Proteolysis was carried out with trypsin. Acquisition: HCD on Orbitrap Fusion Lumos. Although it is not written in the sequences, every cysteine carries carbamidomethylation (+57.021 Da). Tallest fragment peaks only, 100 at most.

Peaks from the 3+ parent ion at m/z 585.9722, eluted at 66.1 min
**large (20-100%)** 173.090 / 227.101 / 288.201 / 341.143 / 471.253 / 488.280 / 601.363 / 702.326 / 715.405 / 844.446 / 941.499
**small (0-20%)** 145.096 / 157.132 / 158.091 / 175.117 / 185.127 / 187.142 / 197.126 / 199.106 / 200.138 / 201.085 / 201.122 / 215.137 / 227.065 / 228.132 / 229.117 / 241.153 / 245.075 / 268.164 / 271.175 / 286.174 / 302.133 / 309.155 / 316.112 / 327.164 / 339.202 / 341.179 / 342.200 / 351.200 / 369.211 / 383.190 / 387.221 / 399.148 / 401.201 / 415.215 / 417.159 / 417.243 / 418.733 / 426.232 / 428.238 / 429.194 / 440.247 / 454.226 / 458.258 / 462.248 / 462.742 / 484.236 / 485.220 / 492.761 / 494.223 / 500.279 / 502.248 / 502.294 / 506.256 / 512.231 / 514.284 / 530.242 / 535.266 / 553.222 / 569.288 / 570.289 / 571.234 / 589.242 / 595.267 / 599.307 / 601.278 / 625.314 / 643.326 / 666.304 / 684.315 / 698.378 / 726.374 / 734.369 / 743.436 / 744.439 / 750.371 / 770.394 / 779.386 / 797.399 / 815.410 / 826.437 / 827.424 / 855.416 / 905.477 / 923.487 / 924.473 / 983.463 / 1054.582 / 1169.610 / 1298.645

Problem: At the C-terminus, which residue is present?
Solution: Arginine [R].

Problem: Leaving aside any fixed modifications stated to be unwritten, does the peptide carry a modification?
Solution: No, none.

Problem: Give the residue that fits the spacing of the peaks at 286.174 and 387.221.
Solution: The observed gap, 101.047, agrees with the residue mass of threonine (T), 101.048.

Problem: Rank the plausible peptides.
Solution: {"TALTAEDLPENLAELR": "secure, 99%"}

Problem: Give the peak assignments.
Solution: 941.499 -> y8 | 488.280 -> y4 | 715.405 -> y6 | 471.253 -> y8++ | 288.201 -> y2 | 844.446 -> y7 | 173.090 -> b2 | 702.326 -> b7 | 341.143 -> int(PEN) | 601.363 -> y5 | 227.101 -> int(PE) | 145.096 -> a2 | 417.159 -> int(TAED) | 417.243 -> y3 | 286.174 -> b3 | 924.473 -> y8-NH3 | 199.106 -> int(PE-CO) | 684.315 -> b7-H2O | 316.112 -> int(AED) | 175.117 -> y1 | 797.399 -> b8-H2O | 827.424 -> y7-NH3 | 815.410 -> b8 | 215.137 -> int(LT) | 1169.610 -> y10 | 462.742 -> y8-NH3++ | 440.247 -> b5-H2O | 826.437 -> y7-H2O | 387.221 -> b4 | 268.164 -> b3-H2O | 1054.582 -> y9 | 698.378 -> y6-NH3 | 458.258 -> b5 | 462.248 -> y8-H2O++ | 369.211 -> b4-H2O | 454.226 -> int(LPEN) | 201.085 -> int(AE) | 245.075 -> int(ED) | 197.126 -> int(LT-H2O) | 271.175 -> y2-NH3 | 228.132 -> int(NL) | 200.138 -> int(NL-CO) | 302.133 -> int(TAE) | 923.487 -> y8-H2O | 415.215 -> int(LTAE) | 1298.645 -> y11 | 227.065 -> int(ED-H2O) | 569.288 -> b6-H2O | 157.132 -> int(AL-CO) | 158.091 -> y1-NH3 | 429.194 -> int(AEDL) | 201.122 -> int(DL-CO) | 229.117 -> int(DL) | 185.127 -> int(AL) | 187.142 -> int(LT-CO)

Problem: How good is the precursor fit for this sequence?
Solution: The calculated m/z equals 585.9756; accordingly, the error equals -5.8 ppm.

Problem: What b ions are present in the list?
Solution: b2, b3, b4, b5, b7 and b8.

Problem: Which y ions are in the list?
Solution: y1, y2, y3, y4, y5, y6, y7, y8, y9, y10 and y11.

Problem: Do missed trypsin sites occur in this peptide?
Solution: It has none.